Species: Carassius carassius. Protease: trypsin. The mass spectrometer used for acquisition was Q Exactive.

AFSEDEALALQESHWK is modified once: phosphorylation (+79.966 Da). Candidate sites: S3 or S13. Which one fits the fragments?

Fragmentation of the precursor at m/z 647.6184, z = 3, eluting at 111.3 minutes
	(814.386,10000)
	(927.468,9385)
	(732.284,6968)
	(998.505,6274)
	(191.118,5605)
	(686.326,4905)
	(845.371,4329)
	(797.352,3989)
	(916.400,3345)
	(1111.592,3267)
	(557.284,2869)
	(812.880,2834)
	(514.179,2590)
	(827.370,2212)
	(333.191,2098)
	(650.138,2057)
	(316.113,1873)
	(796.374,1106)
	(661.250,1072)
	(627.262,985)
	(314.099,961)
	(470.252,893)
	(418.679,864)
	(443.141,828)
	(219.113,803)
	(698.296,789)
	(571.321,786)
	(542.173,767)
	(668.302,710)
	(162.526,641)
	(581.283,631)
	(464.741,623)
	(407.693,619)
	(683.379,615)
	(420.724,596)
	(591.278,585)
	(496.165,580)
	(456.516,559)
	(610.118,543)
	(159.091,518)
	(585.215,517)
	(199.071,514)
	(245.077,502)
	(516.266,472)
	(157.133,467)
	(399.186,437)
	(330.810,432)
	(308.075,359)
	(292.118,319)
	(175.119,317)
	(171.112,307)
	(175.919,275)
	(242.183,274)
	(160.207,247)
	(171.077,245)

With the modification on S3 there is a fit to y6 at 814.386, y7 at 927.468 and y8 at 998.505; with it on S13 there is not. Site = S3; peptide = AFS[Phospho]EDEALALQESHWK.

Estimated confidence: near certain, 99%
Explained peaks: 333.191 -> y2, 470.252 -> y3, 557.284 -> y4, 686.326 -> y5, 814.386 -> y6, 407.693 -> y6²⁺, 927.468 -> y7, 998.505 -> y8, 1111.592 -> y9, 219.113 -> b2, 796.374 -> y6-H2O, 797.352 -> y6-NH3, 399.186 -> y6-NH3²⁺, 812.880 -> y14-H3PO4²⁺, 661.250 -> b6-H3PO4, 732.284 -> b7-H3PO4, 845.371 -> b8-H3PO4, 916.400 -> b9-H3PO4, 191.118 -> a2, 245.077 -> int(ED), 316.113 -> int(DEA), 159.091 -> immonium W